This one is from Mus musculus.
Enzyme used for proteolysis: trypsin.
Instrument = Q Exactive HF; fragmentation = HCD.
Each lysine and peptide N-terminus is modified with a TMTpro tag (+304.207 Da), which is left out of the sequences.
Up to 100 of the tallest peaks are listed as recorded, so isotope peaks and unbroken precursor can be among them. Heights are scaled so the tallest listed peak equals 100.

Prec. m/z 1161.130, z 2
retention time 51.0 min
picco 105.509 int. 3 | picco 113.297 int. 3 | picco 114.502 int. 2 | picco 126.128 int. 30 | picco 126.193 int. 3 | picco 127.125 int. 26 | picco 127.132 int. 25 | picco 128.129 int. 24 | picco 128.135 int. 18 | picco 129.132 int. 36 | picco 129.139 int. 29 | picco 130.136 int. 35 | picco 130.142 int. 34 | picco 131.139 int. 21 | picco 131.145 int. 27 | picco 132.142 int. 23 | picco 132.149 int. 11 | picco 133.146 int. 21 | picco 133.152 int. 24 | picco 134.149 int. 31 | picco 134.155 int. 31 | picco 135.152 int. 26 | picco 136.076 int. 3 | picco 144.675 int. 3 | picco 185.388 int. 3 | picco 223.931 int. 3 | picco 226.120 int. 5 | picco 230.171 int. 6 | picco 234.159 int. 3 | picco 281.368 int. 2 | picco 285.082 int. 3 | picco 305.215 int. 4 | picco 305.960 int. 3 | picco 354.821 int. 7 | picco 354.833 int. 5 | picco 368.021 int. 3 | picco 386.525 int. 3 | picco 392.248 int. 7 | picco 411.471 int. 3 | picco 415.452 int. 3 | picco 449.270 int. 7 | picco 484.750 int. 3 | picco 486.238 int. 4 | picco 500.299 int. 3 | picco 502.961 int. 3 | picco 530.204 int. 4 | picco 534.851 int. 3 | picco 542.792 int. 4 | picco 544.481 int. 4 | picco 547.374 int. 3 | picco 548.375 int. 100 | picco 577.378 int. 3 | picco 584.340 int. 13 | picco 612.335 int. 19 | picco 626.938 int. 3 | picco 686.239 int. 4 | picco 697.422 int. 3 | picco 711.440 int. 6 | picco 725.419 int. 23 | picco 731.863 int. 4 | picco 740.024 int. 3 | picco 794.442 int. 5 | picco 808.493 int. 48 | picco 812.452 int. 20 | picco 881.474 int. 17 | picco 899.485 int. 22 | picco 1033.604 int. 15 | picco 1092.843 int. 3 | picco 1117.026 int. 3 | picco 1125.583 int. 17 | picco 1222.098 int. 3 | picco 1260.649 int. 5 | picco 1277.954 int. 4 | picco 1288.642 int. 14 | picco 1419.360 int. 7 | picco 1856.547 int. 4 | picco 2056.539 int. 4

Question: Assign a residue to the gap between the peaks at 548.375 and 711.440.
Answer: That is a gap of 163.065, so it matches tyrosine (Y) (residue mass 163.063).

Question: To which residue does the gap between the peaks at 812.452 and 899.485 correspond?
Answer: The step is 87.033; serine (S) has residue mass 87.032 and matches it.

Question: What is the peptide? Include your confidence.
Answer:
1) SGYLSSPEYPQPYPK (confident)

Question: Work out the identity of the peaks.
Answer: y2+ at 548.375, y4+ at 808.493, tag reporter at 129.132, tag reporter at 130.136, tag reporter at 130.142, tag reporter at 134.149, tag reporter at 134.155, tag reporter at 126.128, tag reporter at 129.139, tag reporter at 131.145, tag reporter at 127.125, tag reporter at 135.152, tag reporter at 127.132, tag reporter at 133.152, tag reporter at 128.129, tag reporter at 132.142, b4+ at 725.419, b6+ at 899.485, tag reporter at 133.146, tag reporter at 131.139, b5+ at 812.452, b3+ at 612.335, tag reporter at 128.135, b6-H2O+ at 881.474, b8+ at 1125.583, y6+ at 1033.604, b9+ at 1288.642, a3+ at 584.340, tag reporter at 132.149, b2+ at 449.270, b1+ at 392.248, y3+ at 711.440, b5-H2O+ at 794.442, int. PQ at 226.120, a9+ at 1260.649, intact tag at 305.215, int. YPQP at 486.238, imm(Y) at 136.076, a4+ at 697.422

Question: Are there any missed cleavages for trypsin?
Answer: Zero.

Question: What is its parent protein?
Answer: Mannan-binding lectin serine protease 2 (Masp2, Q91WP0), residues 193 to 207.

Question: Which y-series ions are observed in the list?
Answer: y2, y3, y4 and y6.